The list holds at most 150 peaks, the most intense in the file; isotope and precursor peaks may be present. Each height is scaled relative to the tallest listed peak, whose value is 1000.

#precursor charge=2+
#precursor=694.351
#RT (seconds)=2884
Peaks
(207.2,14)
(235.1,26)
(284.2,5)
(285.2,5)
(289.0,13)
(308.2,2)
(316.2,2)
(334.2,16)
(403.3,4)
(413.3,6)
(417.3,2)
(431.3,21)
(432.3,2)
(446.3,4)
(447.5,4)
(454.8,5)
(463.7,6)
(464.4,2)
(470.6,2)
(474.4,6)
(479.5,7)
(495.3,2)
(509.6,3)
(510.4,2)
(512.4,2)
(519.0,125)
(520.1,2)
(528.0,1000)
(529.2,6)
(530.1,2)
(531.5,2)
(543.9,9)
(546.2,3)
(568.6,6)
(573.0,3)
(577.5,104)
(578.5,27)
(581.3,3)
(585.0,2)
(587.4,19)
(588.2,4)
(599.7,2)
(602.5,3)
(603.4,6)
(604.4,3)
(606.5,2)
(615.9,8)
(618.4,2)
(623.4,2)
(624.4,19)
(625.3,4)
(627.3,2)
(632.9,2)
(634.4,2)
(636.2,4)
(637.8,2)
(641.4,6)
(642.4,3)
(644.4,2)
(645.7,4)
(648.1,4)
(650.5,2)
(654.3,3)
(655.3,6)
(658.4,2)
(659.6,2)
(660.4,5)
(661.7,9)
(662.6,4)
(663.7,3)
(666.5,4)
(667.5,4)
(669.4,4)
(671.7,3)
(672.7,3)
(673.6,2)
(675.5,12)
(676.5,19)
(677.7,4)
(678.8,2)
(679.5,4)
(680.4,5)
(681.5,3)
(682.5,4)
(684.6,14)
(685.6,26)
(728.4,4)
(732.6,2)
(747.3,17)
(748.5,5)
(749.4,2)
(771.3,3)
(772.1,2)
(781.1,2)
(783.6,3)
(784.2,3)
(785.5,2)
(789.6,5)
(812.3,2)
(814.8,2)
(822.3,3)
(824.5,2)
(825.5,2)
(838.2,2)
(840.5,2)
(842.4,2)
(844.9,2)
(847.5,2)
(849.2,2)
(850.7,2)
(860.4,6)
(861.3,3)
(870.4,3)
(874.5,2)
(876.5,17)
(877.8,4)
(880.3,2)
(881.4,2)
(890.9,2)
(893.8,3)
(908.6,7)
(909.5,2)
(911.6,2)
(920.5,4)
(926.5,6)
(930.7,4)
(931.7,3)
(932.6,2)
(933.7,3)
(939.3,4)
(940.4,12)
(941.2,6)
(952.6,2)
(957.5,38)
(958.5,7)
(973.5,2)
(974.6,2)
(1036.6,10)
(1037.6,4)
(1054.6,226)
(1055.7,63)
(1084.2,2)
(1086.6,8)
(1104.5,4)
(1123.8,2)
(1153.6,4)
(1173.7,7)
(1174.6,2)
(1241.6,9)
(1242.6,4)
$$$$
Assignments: b2 = 235.1 | y9-H2O^2 = 519.0 | y9^2 = 528.0 | y10^2 = 577.5 | parent-H2O^2 = 685.6 | y9 = 1054.6 | y9 iso1 = 1055.7
Peptide call: SFVPPLSNDFHK
Confidence: 99%
Formula: C65H94N16O18
Monoisotopic mass: 1386.6932 Da
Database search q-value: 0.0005
From protein: ATP-dependent (S)-NAD(P)H-hydrate dehydratase (A0A8W8LG65)

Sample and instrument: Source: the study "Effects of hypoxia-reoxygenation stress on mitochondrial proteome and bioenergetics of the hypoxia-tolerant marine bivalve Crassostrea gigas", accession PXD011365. Species of origin: Magallana gigas. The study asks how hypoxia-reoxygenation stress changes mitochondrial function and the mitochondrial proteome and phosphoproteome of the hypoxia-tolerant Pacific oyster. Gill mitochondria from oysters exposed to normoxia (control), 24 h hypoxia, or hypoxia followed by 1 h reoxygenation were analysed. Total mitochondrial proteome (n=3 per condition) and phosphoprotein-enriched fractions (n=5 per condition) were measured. The sample: material: gill mitochondria. Protease used: trypsin. Note that fragmentation was by CID. MS2 resolution: low (0.5 m/z tolerance).